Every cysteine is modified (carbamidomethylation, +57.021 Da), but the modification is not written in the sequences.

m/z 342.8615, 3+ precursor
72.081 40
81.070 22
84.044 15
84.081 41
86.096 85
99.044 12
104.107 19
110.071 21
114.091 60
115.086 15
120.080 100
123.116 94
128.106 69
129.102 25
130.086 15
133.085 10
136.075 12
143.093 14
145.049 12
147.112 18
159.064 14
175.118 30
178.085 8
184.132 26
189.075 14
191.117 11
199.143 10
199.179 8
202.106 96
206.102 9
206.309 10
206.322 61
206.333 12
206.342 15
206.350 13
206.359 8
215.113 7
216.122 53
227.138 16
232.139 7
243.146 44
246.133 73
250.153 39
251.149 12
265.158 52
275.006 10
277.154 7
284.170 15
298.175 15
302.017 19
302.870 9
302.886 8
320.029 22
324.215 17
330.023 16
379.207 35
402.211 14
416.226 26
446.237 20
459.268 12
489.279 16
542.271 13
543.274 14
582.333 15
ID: [Acetyl]-LAAFGQLHK 40%; else something unlisted 60%
Observed mass: 1025.563 Da
Assigned peaks:
immonium Q-NH3 84.044
immonium K-NH3 84.081
immonium L/I 86.096
immonium H 110.071
immonium F 120.080
a1 128.106
y1-H2O 129.102
y1-NH3 130.086
y1 147.112
a2 199.143
b2 227.138
y2 284.170
b3 298.175
int. QLH 379.207
int. FGQL 446.237
y5 582.333

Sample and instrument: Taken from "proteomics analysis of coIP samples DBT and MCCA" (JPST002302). The sample material stems from Mus musculus. Co-immunoprecipitation proteomics from mouse hearts to examine interaction partners of BCKDH complex component DBT and of MCCA in wild type versus mitolnc-deficient mice. Specific antibody pull-downs are compared with IgG control pull-downs, with three biological replicates per group, each analysed as several runs. Experimental condition: treatment: anti-DBT antibody pull-down. Proteins were cut into peptides with trypsin. Recorded with HCD fragmentation (instrument: Q Exactive).